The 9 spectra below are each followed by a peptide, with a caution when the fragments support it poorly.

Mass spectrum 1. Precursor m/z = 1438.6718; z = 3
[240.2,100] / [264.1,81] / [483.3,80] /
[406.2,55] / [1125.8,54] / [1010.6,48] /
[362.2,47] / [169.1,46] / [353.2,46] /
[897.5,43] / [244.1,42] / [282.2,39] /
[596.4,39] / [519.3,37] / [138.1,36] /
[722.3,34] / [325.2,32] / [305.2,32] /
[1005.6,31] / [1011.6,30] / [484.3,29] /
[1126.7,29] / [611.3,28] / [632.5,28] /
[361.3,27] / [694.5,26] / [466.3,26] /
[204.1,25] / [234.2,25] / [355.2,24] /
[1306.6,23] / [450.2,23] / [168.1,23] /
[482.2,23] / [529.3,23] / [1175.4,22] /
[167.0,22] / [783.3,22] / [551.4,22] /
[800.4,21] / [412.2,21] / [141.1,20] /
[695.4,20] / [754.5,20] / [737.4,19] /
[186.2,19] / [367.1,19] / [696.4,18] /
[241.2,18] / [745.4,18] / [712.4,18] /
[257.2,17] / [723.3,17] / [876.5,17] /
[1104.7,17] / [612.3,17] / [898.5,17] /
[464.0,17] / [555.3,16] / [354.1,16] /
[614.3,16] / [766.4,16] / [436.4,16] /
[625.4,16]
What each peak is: none made
Matches: unassigned
Measured neutral mass: 4312.994 Da

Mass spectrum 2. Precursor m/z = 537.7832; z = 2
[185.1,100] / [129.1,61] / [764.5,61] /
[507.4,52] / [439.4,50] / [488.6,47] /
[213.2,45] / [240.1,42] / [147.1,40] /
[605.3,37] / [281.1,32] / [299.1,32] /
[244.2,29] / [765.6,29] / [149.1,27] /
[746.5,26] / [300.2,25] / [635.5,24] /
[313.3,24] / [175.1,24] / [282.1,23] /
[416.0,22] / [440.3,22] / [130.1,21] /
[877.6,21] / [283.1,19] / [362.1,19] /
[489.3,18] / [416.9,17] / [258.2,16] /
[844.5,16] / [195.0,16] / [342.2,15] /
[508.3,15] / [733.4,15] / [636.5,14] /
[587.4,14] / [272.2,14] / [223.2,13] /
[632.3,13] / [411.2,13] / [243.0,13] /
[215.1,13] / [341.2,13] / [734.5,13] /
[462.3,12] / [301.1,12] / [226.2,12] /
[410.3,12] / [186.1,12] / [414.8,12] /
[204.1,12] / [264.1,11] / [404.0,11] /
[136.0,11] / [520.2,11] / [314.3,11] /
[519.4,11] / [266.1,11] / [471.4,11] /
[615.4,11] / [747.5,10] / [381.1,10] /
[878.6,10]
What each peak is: y1 147.1, y2 244.2, y3 411.2, y5 605.3, b2 213.2, b3 342.2, y1-H2O 129.1, y2-H2O 226.2, y3-H3PO4 313.3, y4-H3PO4 410.3, y5-H3PO4 507.4, y6-H3PO4 635.5, y7-H3PO4 764.5, y8-H3PO4 877.6, y8-H3PO4++ 439.4, b2-H2O 195.0, a2 185.1, y6 or b7-H3PO4 733.4, y7-H3PO4 isotope 765.6, y8-H3PO4 isotope 878.6
Matches:
#1 VLEKPPS(ph)PK, 0.99
Modifications: phosphorylation on S7
Explained intensity: 47%
From protein: Junctophilin-1 (Jph1, Q9ET80)
Protein positions: 442-450
Measured neutral mass: 1073.552 Da

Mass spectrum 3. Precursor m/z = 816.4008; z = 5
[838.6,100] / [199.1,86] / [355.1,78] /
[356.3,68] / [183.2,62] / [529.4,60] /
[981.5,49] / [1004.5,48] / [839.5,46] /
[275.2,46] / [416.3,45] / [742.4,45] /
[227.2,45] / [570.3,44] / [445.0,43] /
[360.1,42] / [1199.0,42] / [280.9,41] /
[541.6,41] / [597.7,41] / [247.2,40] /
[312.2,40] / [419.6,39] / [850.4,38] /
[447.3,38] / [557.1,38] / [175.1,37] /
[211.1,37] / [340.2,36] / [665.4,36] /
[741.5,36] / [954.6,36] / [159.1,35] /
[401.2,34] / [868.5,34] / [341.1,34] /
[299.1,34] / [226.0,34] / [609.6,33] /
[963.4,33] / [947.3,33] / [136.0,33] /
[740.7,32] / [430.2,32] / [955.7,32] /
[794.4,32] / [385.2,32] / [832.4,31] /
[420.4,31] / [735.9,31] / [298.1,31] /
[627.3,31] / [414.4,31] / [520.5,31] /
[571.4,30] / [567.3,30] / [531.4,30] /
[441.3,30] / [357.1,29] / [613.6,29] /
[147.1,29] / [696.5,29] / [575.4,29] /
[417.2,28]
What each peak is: none made
Matches: no confident match
Measured neutral mass: 4076.968 Da

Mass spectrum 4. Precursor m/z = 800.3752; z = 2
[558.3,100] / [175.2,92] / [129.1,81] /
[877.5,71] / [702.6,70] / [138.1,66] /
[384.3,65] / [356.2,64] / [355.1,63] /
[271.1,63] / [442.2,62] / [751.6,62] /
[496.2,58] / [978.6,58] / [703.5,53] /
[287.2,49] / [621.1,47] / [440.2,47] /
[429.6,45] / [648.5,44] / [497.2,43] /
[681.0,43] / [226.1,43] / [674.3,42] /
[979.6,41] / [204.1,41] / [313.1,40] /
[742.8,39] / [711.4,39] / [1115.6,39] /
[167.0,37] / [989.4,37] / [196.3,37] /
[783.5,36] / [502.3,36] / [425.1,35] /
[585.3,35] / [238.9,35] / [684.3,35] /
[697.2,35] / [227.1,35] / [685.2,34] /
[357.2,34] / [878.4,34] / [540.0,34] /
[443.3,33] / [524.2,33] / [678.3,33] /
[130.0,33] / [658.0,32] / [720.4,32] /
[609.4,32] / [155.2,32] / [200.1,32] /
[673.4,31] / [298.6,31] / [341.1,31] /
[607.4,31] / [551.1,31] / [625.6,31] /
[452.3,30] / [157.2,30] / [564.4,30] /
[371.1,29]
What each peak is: none made
Matches: unassigned
Measured neutral mass: 1598.736 Da

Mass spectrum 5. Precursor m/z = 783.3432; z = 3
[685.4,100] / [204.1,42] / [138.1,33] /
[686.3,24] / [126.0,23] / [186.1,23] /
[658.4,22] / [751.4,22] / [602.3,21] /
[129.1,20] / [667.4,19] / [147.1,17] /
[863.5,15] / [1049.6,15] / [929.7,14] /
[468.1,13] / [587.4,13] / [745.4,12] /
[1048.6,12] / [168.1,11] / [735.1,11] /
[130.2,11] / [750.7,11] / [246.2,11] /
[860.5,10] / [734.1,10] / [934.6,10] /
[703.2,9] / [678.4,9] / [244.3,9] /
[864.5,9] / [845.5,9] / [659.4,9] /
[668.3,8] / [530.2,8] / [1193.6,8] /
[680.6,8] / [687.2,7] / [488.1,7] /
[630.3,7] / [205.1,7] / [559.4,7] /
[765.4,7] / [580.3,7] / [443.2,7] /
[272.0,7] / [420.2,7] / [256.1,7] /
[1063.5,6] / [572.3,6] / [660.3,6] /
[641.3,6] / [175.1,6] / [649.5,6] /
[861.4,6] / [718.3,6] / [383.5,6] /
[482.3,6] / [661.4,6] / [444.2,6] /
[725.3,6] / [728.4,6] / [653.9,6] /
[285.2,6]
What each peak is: y1 147.1, y2 246.2, y4 420.2, y6 678.4, y8 863.5, y9 934.6, y9++ 468.1, y10 1063.5, b4 488.1, b5 587.4, b6 658.4, b7 745.4, b8 860.5, y8-H2O 845.5, b6-NH3 641.3, b7-NH3 728.4, a5 559.4, a1 or y1-H2O 129.1, p-H3PO4+++ 750.7, b6 isotope 659.4, b8 isotope 861.4, y8 isotope 864.5
Matches:
#1 RETTVASDS(ph)EEEAGKEESSVK, 0.98
Modifications: phosphorylation on S9
Explained intensity: 29%
From protein: Protein IWS1 homolog (Iws1, Q8C1D8)
Protein positions: 378-398
Measured neutral mass: 2347.008 Da

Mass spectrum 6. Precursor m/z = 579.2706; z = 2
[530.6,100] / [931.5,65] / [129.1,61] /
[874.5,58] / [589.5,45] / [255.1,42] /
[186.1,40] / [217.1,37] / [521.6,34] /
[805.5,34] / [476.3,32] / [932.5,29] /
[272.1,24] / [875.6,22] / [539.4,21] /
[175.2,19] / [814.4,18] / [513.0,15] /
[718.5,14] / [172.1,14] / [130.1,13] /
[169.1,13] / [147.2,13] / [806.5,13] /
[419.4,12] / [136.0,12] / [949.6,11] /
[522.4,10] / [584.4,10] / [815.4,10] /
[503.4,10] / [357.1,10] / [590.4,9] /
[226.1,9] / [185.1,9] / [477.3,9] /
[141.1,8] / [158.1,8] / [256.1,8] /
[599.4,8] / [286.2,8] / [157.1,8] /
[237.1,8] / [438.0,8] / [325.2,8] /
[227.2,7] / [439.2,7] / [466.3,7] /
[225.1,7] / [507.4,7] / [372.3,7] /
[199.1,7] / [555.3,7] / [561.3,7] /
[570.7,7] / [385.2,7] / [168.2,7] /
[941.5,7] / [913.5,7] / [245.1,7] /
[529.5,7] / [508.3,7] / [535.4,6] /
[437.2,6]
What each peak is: y1 175.2, y2 272.1, y3 419.4, y4 476.3, y5 589.5, y6 718.5, y7 805.5, b2 186.1, y1-H2O 157.1, y8-H3PO4 874.5, y8-H3PO4++ 438.0, y9-H3PO4 931.5, y9-H3PO4++ 466.3, b2-H2O 168.2, b2-NH3 169.1, b3-H3PO4 255.1, b6-H3PO4 584.4, a3 325.2, y1-NH3 or a2 158.1, p-H3PO4++ 530.6, y4 isotope 477.3, y5 isotope 590.4, y7 isotope 806.5, y8-H3PO4 isotope 875.6, y9-H3PO4 isotope 932.5
Matches:
#1 KGS(ph)SELGFPR, 0.85
#2 KGSS(ph)ELGFPR, 0.15
Positional isomers that this scan does not fully resolve.
Modifications: phosphorylation on S3
Explained intensity: 58%
From protein: RING finger protein 208 (Rnf208, Q8K0W3)
Protein positions: 101-110
Measured neutral mass: 1156.527 Da

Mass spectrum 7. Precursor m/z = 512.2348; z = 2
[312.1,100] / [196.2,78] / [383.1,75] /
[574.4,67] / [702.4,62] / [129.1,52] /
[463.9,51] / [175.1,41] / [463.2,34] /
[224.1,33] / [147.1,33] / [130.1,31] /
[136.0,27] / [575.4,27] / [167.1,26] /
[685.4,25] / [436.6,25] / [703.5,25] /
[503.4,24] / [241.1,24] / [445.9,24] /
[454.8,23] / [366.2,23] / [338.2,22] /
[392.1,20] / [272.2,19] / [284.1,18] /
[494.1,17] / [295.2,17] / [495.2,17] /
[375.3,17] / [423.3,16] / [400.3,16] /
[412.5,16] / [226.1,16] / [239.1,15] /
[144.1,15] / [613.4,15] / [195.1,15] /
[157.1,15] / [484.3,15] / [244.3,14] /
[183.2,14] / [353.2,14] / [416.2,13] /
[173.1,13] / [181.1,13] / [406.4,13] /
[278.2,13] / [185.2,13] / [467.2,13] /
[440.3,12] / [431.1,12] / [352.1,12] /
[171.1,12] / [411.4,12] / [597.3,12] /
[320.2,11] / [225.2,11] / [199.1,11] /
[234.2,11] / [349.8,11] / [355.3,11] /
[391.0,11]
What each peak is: y1 175.1, y3 375.3, y5 574.4, y6 702.4, y1-H2O 157.1, b3-H3PO4 224.1, b5-H3PO4 423.3, p-H3PO4++ 463.2, y5 isotope 575.4, y6 isotope 703.5
Matches:
#1 GS(ph)PQAQTVR, 0.99
Modifications: phosphorylation on S2
Explained intensity: 22%
From protein: Potassium voltage-gated channel subfamily KQT member 2 (Kcnq2, Q9Z351)
Protein positions: 428-436
Measured neutral mass: 1022.455 Da

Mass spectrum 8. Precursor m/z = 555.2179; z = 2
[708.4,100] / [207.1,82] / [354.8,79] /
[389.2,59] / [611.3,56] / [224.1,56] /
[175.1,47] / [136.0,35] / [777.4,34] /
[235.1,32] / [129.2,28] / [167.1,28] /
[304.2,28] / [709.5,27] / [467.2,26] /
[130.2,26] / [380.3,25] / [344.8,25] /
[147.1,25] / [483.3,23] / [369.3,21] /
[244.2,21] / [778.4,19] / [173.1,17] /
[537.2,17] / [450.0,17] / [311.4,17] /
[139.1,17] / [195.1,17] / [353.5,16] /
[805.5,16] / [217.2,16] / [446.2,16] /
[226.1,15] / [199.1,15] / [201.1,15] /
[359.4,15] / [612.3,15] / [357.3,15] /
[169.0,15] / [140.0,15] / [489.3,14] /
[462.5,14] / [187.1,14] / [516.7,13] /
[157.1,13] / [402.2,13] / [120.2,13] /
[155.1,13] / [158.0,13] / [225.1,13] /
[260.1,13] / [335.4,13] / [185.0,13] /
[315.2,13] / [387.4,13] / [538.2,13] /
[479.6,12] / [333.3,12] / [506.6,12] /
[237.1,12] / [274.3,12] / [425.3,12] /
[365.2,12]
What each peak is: y1 175.1, y3 467.2, y5 611.3, y6 708.4, y6++ 354.8, b2 235.1, b3 402.2, y1-H2O 157.1, y4-NH3 537.2, y7-H3PO4 777.4, y7-H3PO4++ 389.2, b2-H2O 217.2, a2 207.1, y2 or b3-H3PO4 304.2, Imm-F 120.2, Imm-Y 136.0, y5 isotope 612.3, y6 isotope 709.5, y7-H3PO4 isotope 778.4
Matches:
#1 SFS(ph)PGSYER, 0.98
Modifications: phosphorylation on S3
Explained intensity: 48%
From protein: Neurofibromin (Nf1, Q04690)
Protein positions: 2188-2196
Measured neutral mass: 1108.421 Da

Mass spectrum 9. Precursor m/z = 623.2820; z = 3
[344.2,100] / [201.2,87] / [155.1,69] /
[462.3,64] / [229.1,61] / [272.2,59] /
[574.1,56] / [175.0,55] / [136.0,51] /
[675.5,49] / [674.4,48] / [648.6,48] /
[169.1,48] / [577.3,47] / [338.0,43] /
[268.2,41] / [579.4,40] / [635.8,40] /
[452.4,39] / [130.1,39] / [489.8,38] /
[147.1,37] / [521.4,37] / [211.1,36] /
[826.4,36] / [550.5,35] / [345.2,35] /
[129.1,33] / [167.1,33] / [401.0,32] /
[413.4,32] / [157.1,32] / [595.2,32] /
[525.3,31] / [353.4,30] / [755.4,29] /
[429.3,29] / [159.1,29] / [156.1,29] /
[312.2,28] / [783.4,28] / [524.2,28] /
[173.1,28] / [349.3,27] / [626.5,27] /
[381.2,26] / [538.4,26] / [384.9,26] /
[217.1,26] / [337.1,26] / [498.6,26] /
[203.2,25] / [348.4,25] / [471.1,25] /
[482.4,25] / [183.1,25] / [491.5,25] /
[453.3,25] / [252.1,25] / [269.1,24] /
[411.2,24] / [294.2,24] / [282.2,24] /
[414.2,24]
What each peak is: y3 349.3, y4 462.3, y5 577.3, y6 674.4, b2 229.1, b3 344.2, b2-H2O 211.1, a2 201.2, a4 429.3
Matches:
#1 IDDIPGLSDTS(ph)PDLSSR, 0.45
#2 IDDIPGLS(ph)DTSPDLSSR, 0.30
#3 IDDIPGLSDT(ph)SPDLSSR, 0.25
Positional isomers that this scan does not fully resolve.
From protein: Solute carrier family 12 member 6 (Slc12a6, Q924N4)
Protein positions: 22-38
Measured neutral mass: 1866.824 Da

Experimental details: Species sampled: Mus musculus. MS instrument: Orbitrap Fusion Lumos. MS2 resolution: low (0.5 m/z tolerance).